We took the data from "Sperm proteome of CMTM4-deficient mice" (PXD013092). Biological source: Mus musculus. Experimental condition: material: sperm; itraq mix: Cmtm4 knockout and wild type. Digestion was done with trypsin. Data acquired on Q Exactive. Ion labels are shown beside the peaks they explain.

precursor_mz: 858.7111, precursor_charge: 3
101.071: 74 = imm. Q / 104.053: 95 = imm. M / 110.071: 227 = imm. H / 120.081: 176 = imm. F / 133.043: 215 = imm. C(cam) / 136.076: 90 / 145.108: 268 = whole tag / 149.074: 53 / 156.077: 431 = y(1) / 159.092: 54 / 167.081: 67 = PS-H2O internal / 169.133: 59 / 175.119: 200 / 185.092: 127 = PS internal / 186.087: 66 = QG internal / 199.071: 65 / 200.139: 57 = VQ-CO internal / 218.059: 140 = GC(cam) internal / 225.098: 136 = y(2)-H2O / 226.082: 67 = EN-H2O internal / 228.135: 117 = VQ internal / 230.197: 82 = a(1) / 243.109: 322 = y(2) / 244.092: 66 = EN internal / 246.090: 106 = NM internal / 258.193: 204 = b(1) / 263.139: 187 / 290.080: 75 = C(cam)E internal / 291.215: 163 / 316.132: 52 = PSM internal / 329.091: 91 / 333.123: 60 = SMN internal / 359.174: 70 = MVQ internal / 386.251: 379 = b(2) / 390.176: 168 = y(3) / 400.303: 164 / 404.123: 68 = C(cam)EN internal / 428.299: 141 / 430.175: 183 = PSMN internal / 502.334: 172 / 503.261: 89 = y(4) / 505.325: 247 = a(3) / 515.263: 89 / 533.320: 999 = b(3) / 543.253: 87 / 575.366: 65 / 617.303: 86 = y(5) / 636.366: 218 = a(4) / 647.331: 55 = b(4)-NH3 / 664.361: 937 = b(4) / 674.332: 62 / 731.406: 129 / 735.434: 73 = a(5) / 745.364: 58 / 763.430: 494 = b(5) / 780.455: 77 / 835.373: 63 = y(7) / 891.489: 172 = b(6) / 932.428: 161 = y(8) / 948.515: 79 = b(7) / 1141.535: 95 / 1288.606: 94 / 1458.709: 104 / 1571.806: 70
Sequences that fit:
#1 (itraq4)-LQFMVQGC(cam)ENMC(cam)PSMNLFSH: 99%
Theoretical neutral mass: 2573.1115 Da; Matched intensity: 77%; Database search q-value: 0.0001; Protein match: Acrosomal protein SP-10 (Acrv1, P50289); Location: 224-243; Measured neutral mass: 2573.111 Da; Order not shown by the fragments: C8-C12, S14-M15